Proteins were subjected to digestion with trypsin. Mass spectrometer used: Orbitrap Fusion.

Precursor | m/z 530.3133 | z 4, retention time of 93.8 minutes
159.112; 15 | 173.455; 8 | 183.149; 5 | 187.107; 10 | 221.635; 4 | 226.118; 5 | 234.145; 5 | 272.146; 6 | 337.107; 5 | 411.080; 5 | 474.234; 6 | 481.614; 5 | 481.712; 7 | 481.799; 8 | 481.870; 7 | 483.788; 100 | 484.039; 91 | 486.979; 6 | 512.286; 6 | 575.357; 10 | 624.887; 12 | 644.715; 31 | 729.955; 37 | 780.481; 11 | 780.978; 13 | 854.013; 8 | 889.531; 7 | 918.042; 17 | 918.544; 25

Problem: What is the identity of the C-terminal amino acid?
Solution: Lysine [K].

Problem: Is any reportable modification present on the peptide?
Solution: Negative.

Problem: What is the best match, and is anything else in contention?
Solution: {"VSPGAFTPLVKLERLYLSK": "very high, 99%"}

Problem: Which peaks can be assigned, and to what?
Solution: 234.145 -> y(2); 575.357 -> y(9)^2; 624.887 -> y(10)^2; 729.955 -> y(12)^2; 780.481 -> y(13)^2; 854.013 -> y(14)^2; 889.531 -> y(15)^2; 918.042 -> y(16)^2; 644.715 -> y(17)^3; 483.788 -> y(17)^4; 187.107 -> b(2); 159.112 -> a(2); 226.118 -> int PGA; 474.234 -> int PGAFT; 484.039 -> y(17)^4+i; 780.978 -> y(13)^2+i; 918.544 -> y(16)^2+i